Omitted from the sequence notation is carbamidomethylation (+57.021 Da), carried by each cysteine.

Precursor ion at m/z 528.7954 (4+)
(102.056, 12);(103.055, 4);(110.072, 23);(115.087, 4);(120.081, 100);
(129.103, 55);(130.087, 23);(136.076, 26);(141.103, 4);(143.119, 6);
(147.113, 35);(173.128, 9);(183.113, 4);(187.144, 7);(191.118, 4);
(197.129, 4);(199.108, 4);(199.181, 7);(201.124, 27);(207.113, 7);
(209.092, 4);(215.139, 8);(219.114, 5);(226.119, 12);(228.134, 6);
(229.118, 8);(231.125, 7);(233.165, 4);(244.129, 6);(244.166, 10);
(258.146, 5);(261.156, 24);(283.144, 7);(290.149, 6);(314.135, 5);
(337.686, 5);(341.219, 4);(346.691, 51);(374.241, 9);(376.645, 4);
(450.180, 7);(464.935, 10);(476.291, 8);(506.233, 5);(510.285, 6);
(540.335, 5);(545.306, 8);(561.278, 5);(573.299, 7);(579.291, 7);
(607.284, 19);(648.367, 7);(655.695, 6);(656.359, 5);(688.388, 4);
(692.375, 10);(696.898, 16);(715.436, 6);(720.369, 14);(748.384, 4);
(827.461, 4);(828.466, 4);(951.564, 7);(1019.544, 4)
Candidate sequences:
#1 FSDRTIPTDKHVDLLINK, probability 99%
Explained intensity: 66% | Protein: Sterol carrier protein 2 (SCP2, P22307) | Observed mass: 2111.152 Da
Peak assignments:
m/z 120.081: imm(F)
m/z 129.103: y1-H2O
m/z 147.113: y1
m/z 201.124: internal DL-CO
m/z 261.156: y2
m/z 130.087: y1-NH3
m/z 110.072: imm(H)
m/z 607.284: b5
m/z 696.898: y12^2
m/z 720.369: b6
m/z 692.375: a6
m/z 464.935: y12^3
m/z 244.166: y4^2
m/z 374.241: y3
m/z 229.118: internal DL
m/z 476.291: y8^2
m/z 215.139: internal TI
m/z 187.144: internal TI-CO
m/z 648.367: y11^2
m/z 207.113: a2
m/z 579.291: a5
m/z 951.564: y8
m/z 244.129: y2-NH3
m/z 715.436: y6
m/z 655.695: y17^3
m/z 228.134: internal IN
m/z 506.233: b4
m/z 540.335: y9^2
m/z 314.135: internal PTD
m/z 197.129: internal TI-H2O
m/z 688.388: y12-NH3^2
m/z 341.219: internal LIN
m/z 199.108: internal PT

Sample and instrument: Taxon: Homo sapiens. Sample conditions: method: Q Exactive, LC-MS/MS. Protein digestion was performed with trypsin. These are HCD spectra.